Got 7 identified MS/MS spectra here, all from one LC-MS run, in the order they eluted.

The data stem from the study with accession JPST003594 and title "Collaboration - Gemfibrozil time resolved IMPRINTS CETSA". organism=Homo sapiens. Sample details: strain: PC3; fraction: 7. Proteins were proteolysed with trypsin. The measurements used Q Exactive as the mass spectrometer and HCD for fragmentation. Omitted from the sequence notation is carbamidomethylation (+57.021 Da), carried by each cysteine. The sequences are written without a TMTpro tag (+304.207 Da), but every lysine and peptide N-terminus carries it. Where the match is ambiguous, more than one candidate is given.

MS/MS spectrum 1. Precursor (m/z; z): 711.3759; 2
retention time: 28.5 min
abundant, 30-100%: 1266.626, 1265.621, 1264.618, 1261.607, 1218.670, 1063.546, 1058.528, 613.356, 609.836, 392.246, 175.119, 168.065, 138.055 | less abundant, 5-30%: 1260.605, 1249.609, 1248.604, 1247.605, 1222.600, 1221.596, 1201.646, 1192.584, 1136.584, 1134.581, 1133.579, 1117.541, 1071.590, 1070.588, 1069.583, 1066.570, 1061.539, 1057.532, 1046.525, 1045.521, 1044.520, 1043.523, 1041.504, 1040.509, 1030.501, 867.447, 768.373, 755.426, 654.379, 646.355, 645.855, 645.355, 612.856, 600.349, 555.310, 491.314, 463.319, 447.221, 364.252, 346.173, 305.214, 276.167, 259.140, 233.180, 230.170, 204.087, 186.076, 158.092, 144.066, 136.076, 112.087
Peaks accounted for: y1 = 175.119, y2 = 276.167, b1 = 392.246, b2 = 555.310, b3 = 654.379, b4 = 755.426, y1-17 = 158.092, y2-17 = 259.140, y3-17 = 346.173, y4-17 = 447.221, y6-18 = 646.355, a1 = 364.252, ox HexNAc fragment = 138.055, ox HexNAc fragment = 144.066, ox HexNAc-2H2O = 168.065, ox HexNAc-H2O = 186.076, ox HexNAc = 204.087, Y0^2+ = 609.836, Y0 = 1218.670, immonium R-17 = 112.087, immonium Y = 136.076, tag ion = 305.214
Possible sequences:
* SYVTTSTR, carrying O-linked sugar of composition HexNAc1 (+203.079 Da) at an undetermined site: 0.90

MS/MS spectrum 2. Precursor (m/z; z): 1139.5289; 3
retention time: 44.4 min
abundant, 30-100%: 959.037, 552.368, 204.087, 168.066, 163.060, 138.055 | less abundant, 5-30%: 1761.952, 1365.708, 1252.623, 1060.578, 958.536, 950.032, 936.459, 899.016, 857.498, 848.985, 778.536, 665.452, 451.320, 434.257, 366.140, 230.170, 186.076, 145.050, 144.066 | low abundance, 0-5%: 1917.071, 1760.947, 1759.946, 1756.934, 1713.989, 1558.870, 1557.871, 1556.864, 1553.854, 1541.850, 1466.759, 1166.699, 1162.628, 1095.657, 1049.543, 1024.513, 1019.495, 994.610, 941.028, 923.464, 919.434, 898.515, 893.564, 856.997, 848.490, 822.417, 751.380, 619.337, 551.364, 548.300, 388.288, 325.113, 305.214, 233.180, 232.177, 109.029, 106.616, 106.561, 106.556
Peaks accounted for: y1 = 451.320, y2 = 552.368, y3 = 665.452, y4 = 778.536, y5 = 893.564, y6 = 994.610, y7 = 1095.657, y8 = 1166.699, b1 = 434.257, b2 = 548.300, b3 = 619.337, b6 = 936.459, b7 = 1049.543, b8 = 1162.628, b6-17 = 919.434, ox HexNAc fragment = 138.055, ox HexNAc fragment = 144.066, ox HexNAc-2H2O = 168.066, ox HexNAc-H2O = 186.076, ox HexNAc = 204.087, ox HexHexNAc = 366.140, Y0^2+ = 857.498, Y1^2+ = 959.037, Y2^2+ = 1060.578, Y0 = 1713.989, Y1 = 1917.071, tag ion = 305.214
Possible sequences:
* EN[+1702.5813]ATTDLLTK: 0.90

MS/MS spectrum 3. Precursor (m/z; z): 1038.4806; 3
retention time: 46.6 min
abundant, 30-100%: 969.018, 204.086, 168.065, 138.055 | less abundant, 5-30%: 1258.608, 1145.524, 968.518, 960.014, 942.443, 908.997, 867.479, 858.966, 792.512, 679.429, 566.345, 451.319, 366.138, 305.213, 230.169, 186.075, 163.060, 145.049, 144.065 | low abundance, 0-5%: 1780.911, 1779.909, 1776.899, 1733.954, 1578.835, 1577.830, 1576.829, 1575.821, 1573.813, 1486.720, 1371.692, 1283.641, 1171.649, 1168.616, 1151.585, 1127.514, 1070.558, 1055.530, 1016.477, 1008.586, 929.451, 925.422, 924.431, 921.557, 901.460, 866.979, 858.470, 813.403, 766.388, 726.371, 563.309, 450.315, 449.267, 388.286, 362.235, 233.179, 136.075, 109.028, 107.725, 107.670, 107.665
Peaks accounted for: y1 = 451.319, y2 = 566.345, y3 = 679.429, y4 = 792.512, y5 = 921.557, y6 = 1008.586, y7 = 1171.649, b1 = 362.235, b2 = 449.267, b3 = 563.309, b4 = 726.371, b5 = 813.403, b6 = 942.443, b7 = 1055.530, b8 = 1168.616, b9 = 1283.641, b6-18 = 924.431, b6-17 = 925.422, b8-17 = 1151.585, ox HexNAc fragment = 138.055, ox HexNAc fragment = 144.065, ox HexNAc-2H2O = 168.065, ox HexNAc-H2O = 186.075, ox HexNAc = 204.086, ox HexHexNAc = 366.138, Y0^2+ = 867.479, Y1^2+ = 969.018, Y2^2+ = 1070.558, Y0 = 1733.954, immonium Y = 136.075, tag ion = 305.213
Possible sequences:
* GSN[+1378.4757]YSEILDK with an M+1 precursor: 0.90

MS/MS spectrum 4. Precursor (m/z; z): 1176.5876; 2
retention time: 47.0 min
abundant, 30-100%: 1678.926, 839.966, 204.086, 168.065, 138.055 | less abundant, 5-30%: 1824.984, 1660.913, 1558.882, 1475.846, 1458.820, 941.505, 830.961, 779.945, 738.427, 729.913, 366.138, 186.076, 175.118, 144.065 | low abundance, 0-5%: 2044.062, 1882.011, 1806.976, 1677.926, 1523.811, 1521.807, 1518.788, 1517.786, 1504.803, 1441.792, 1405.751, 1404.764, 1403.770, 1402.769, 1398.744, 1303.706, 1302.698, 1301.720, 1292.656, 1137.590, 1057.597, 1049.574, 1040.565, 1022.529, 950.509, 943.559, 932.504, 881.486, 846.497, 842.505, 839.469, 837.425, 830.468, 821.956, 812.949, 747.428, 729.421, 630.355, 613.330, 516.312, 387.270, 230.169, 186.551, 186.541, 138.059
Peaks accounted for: y1 = 175.118, y3 = 387.270, y4 = 516.312, y5 = 630.355, y6 = 729.421, y7 = 842.505, y8 = 943.559, y9 = 1057.597, b4 = 747.428, b5 = 846.497, y5-17 = 613.330, y9-17 = 1040.565, ox HexNAc fragment = 138.055, ox HexNAc fragment = 144.065, ox HexNAc-2H2O = 168.065, ox HexNAc-H2O = 186.076, ox HexNAc = 204.086, ox HexHexNAc = 366.138, Y0^2+ = 738.427, Y1^2+ = 839.966, Y2^2+ = 941.505, Y3^2+ = 1022.529, Y0 = 1475.846, Y1 = 1678.926, Y1+Fuc = 1824.984, Y2 = 1882.011, Y3 = 2044.062
Possible sequences:
* N[+876.3223]NTIVNELVR: 0.90

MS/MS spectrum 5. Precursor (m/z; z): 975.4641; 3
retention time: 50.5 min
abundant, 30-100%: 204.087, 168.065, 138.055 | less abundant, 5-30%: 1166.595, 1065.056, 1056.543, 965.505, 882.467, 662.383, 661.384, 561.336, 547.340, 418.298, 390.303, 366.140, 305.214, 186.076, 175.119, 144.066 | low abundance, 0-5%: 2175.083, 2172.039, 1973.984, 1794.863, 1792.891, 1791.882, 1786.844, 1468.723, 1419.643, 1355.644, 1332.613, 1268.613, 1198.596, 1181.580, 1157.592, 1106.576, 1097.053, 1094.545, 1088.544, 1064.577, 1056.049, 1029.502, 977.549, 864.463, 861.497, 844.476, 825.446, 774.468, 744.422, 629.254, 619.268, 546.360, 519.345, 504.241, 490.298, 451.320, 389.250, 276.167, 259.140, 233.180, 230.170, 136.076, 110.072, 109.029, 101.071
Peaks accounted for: y1 = 175.119, y2 = 276.167, y3 = 389.250, y4 = 490.298, y5 = 561.336, y6 = 662.383, y7 = 825.446, y8 = 882.467, y9 = 1029.502, y12 = 1332.613, y13 = 1419.643, b1 = 418.298, b2 = 547.340, b3 = 661.384, b4 = 774.468, b5 = 861.497, y2-17 = 259.140, y8-18 = 864.463, y9-64 = 965.505, y10-64 = 1094.545, y11-64 = 1181.580, y12-64 = 1268.613, y13-64 = 1355.644, y14-64 = 1468.723, b5-17 = 844.476, b14-18 = 1786.844, a1 = 390.303, a2 = 519.345, ox HexNAc fragment = 138.055, ox HexNAc fragment = 144.066, ox HexNAc-2H2O = 168.065, ox HexNAc-H2O = 186.076, ox HexNAc = 204.087, ox HexHexNAc = 366.140, Y0^2+ = 1097.053, Y1^2+ = 1198.596, immonium Y = 136.076, tag ion = 305.214
Possible sequences:
* LEN[+730.2644]LSSSEM[+15.9949]GYTATLTR with an M+1 precursor: 0.90

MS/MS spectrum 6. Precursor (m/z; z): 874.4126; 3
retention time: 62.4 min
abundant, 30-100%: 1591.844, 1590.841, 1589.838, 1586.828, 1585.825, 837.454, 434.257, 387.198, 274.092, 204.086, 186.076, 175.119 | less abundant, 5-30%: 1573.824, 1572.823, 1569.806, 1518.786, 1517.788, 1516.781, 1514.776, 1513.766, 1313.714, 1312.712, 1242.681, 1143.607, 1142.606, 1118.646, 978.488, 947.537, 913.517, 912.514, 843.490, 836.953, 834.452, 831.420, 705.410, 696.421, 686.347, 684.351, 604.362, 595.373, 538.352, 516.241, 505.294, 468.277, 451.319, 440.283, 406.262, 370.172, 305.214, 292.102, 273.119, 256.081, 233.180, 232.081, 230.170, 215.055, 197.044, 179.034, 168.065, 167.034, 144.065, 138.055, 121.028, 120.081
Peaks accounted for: y1 = 451.319, y2 = 538.352, y3 = 595.373, y4 = 696.421, y5 = 843.490, b1 = 468.277, b3 = 684.351, b4 = 831.420, b5 = 978.488, a1 = 440.283, ox HexNAc fragment = 138.055, ox HexNAc fragment = 144.065, ox HexNAc-2H2O = 168.065, ox HexNAc-H2O = 186.076, ox HexNAc = 204.086, ox NeuAc-H2O = 274.092, ox NeuAc = 292.102, Y0^2+ = 837.454, immonium F = 120.081, tag ion = 305.214
Possible sequences:
* YSEFFTGSK and O-linked sugar of composition HexNAc1Hex1NeuAc2 (+947.323 Da), position not fixed by the fragments: 0.90

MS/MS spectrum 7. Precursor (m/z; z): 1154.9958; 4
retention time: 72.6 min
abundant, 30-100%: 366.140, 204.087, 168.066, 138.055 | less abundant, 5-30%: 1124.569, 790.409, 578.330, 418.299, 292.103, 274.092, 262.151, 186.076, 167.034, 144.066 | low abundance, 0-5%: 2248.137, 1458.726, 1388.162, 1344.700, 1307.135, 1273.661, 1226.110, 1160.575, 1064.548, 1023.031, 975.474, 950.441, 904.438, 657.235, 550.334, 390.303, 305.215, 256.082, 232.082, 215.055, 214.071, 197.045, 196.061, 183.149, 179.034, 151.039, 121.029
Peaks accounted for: y2 = 262.151, b1 = 418.299, b2 = 578.330, b4 = 790.409, b5 = 950.441, b7 = 1160.575, b8 = 1273.661, b9 = 1344.700, a1 = 390.303, a2 = 550.334, ox HexNAc fragment = 138.055, ox HexNAc fragment = 144.066, ox HexNAc-2H2O = 168.066, ox HexNAc-H2O = 186.076, ox HexNAc = 204.087, ox NeuAc-H2O = 274.092, ox NeuAc = 292.103, ox HexHexNAc = 366.140, ox HexHexNAcNeuAc = 657.235, Y0^2+ = 1023.031, Y1^2+ = 1124.569, Y2^2+ = 1226.110, Y3^2+ = 1307.135, Y4^2+ = 1388.162, Y1 = 2248.137, tag ion = 305.215
Possible sequences:
* LCPDCPLLAPLN[+2569.9046]DSR with an M+2 precursor: 0.90